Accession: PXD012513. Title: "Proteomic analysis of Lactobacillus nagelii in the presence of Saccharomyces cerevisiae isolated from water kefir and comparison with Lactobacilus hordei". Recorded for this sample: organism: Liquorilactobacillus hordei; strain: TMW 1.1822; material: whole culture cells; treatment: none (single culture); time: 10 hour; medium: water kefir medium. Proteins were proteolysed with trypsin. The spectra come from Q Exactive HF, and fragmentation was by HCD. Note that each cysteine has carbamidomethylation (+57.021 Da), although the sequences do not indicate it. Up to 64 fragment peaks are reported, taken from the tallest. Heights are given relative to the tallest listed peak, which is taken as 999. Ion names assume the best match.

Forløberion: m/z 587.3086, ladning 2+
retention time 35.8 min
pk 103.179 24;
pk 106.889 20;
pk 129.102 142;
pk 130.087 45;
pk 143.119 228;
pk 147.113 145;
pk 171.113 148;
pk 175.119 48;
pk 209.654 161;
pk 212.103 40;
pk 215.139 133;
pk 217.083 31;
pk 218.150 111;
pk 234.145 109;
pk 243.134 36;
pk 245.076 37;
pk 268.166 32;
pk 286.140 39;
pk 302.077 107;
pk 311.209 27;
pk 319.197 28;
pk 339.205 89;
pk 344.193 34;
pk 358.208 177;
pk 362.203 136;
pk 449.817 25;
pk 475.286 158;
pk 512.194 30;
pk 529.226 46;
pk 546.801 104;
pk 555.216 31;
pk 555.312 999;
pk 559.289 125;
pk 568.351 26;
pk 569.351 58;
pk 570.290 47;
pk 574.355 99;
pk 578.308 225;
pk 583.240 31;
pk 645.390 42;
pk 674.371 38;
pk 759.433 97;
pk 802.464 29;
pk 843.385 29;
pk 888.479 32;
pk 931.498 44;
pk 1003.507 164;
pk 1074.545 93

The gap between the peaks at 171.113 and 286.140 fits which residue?
The residue matching the gap of 115.027 is aspartate (D), residue mass 115.027.

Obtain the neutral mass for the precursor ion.
It is 1172.603 Da, since (m/z − 1.00728) × 2 gives that value.

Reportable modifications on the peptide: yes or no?
No reportable modification.

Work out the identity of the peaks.
- 147.113: y1
- 234.145: y2
- 362.203: y3
- 475.286: y4
- 574.355: y5
- 645.390: y6
- 759.433: y7
- 888.479: y8
- 1003.507: y9
- 1074.545: y10
- 171.113: b2
- 286.140: b3
- 529.226: b5
- 129.102: y1-H2O
- 130.087: y1-NH3
- 344.193: y3-H2O
- 512.194: b5-NH3
- 583.240: b6-NH3
- 143.119: a2
- 578.308: p-H2O 2+
- 217.083: int. DE-CO
- 245.076: int. DE

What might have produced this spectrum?
VADENAVIQSK
Chance of being right: 99%

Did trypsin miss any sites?
Count: 0.

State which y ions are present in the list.
y1, y2, y3, y4, y5, y6, y7, y8, y9 and y10.

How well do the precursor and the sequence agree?
Theory gives m/z 587.3091; the error is then -0.9 ppm.